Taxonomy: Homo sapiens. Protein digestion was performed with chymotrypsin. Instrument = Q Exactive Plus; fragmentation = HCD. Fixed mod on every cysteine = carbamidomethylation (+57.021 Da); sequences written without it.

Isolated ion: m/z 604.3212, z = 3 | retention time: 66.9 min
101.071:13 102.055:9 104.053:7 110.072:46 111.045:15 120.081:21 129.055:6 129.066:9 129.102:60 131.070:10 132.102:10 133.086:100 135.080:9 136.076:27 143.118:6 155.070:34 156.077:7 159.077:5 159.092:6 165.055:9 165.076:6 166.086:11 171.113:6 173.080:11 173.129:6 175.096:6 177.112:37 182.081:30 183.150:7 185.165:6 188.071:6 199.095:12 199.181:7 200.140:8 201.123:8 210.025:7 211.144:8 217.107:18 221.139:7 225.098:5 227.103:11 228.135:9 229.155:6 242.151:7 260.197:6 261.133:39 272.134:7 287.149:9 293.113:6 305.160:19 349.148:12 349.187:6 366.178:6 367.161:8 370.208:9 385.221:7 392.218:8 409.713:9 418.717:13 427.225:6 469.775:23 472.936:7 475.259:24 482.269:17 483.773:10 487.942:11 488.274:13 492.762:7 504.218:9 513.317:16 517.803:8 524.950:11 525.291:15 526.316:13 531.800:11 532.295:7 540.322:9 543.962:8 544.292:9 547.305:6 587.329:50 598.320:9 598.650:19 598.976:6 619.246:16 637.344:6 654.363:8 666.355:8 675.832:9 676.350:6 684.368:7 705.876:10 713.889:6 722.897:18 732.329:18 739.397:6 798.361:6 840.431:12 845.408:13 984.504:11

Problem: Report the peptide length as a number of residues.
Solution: 15 residues.

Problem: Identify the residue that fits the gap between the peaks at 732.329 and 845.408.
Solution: The gap is 113.079, which matches leucine or isoleucine (L/I), residue mass 113.084.

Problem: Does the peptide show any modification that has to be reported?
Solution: Modifications to report: none.

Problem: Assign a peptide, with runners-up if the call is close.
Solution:
1. RDLKPENLLIDHQGY | 99%

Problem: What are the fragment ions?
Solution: 101.07 (imm. Q), 102.06 (imm. E), 110.07 (imm. H), 136.08 (imm. Y), 182.08 (y1), 272.13 (b2), 349.15 (y3-H2O), 366.18 (int(IDH)), 367.16 (y3), 370.21 (b6 2+), 385.22 (b3), 418.72 (b7-NH3 2+), 427.23 (b7 2+), 475.26 (b8-NH3 2+), 483.77 (b8 2+), 504.22 (y4), 513.32 (b4), 531.80 (b9-NH3 2+), 540.32 (b9 2+), 598.32 (precursor-H2O 3+), 598.65 (precursor-NH3 3+), 619.25 (y5), 654.36 (b11 2+), 713.89 (b12-H2O 2+), 722.90 (b12 2+), 732.33 (y6), 739.40 (b6), 845.41 (y7)

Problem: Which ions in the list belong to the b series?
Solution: b2, b3, b4, b6, b7, b8, b9, b11 and b12.

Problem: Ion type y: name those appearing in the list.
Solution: y1, y3, y4, y5, y6 and y7.

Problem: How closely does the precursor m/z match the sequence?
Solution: Theory gives m/z 604.3197; the error is then +2.4 ppm.

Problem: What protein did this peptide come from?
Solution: cAMP-dependent protein kinase catalytic subunit beta (PRKACB, P22694), residues 166 to 180.